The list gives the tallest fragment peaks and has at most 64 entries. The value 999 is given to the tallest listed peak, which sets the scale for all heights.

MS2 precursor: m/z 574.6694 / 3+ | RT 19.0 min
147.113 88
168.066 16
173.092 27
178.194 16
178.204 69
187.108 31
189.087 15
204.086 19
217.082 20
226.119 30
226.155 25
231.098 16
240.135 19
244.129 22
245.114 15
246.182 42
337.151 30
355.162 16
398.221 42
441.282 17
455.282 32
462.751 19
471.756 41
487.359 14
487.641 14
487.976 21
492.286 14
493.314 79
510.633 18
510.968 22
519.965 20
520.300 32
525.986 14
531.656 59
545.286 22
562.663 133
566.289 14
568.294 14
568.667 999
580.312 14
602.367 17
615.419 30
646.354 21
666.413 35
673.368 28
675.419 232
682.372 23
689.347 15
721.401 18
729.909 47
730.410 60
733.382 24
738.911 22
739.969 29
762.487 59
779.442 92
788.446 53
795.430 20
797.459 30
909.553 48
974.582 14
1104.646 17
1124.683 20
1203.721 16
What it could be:
- EDKPKSKFFQKIVK [99%]
Formula: C81H132N20O21; Backbone bonds with an ion: 11 of 13; Precursor neutral mass: 1720.986 Da; Residues whose order the peaks leave open: P4-K5, S6-K7
Annotated peaks:
ion	m/z
prec-H2O 3+	568.667
y11 2+	675.419
b13-H2O 2+	779.442
y1	147.113
y12 3+	493.314
b12-H2O 2+ iso1	730.410
y13 3+	531.656
y6	762.487
b13 2+	788.446
y7	909.553
b12-H2O 2+	729.909
b7-H2O 2+	398.221
y2	246.182
b8-H2O 2+	471.756
y11-H2O 2+	666.413
y7 2+	455.282
y5	615.419
b11-H2O 2+	673.368
int. KP	226.155
b11 2+	682.372
int. DK	244.129
b9-H2O 2+	545.286
b12 2+	738.911
a2	217.082
b7-H2O	795.430
y9	1124.683
int. KPKS	441.282
b3-H2O	355.162
b5-H2O	580.312
y4	487.359

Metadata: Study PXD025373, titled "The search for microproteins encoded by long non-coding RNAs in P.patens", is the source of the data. The sample under study is from Physcomitrium patens. Experimental condition: material: gametophore; extract: endogenous peptides. Protease: none. Mass spectrometer Q Exactive HF, fragmentation HCD.